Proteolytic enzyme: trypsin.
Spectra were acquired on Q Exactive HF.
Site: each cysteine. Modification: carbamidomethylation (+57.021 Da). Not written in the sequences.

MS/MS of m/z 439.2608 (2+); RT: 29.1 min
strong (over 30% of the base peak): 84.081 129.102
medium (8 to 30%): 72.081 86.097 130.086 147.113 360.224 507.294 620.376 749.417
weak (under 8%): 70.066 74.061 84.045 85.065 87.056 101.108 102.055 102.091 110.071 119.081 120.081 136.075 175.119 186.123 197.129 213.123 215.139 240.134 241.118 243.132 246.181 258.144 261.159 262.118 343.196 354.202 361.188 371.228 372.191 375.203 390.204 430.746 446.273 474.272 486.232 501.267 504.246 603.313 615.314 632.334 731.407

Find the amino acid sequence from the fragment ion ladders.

Precursor m/z 439.2608, charge 2+, neutral mass 876.507 Da.

y series, C-terminal residue first, counted from water plus a proton (19.018):
y1 147.113: +128.095 = K
y2 246.181: +99.068 = V
y3 360.224: +114.043 = N
y4 507.294: +147.070 = F
y5 620.376: +113.082 = L/I
y6 749.417: +129.041 = E
Subtract the last y ion from the whole peptide (MH+): 128.10 = K

Reading the b ions from the N-terminus, with a proton (1.007) as the start:
b2 258.144: +257.137 = a gap that may be E + K, or R + T (this step gives no order)
b3 371.228: +113.084 = L/I
b5 632.334: +261.106 = a gap that may be F + N (this step gives no order)
b6 731.407: +99.073 = V
From the last b ion up to MH+ less water: 128.10 = K

It matches KELFNVK, which is 876.507 Da by calculation. The masses do not tell L from I, so that choice is not read from the ladders.

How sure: 99%
Labelled peaks:
Imm-V 72.081
Imm-E-H2O 84.045
Imm-K-NH3 84.081
Imm-L/I 86.097
Imm-N 87.056
a1 101.108
Imm-E 102.055
Imm-F 120.081
y1-H2O 129.102
y1-NH3 130.086
y1 147.113
EL-CO internal 215.139
b2-H2O 240.134
b2-NH3 241.118
EL internal 243.132
y2 246.181
b2 258.144
LF internal 261.159
FN internal 262.118
y3-NH3 343.196
b3-NH3 354.202
y3 360.224
FNV internal 361.188
b3 371.228
ELF-H2O internal 372.191
LFN internal 375.203
ELF internal 390.204
p-NH3²⁺ 430.746
LFNV internal 474.272
b4-NH3 501.267
ELFN internal 504.246
y4 507.294
b5-NH3 615.314
y5 620.376
b5 632.334
b6 731.407
y6 749.417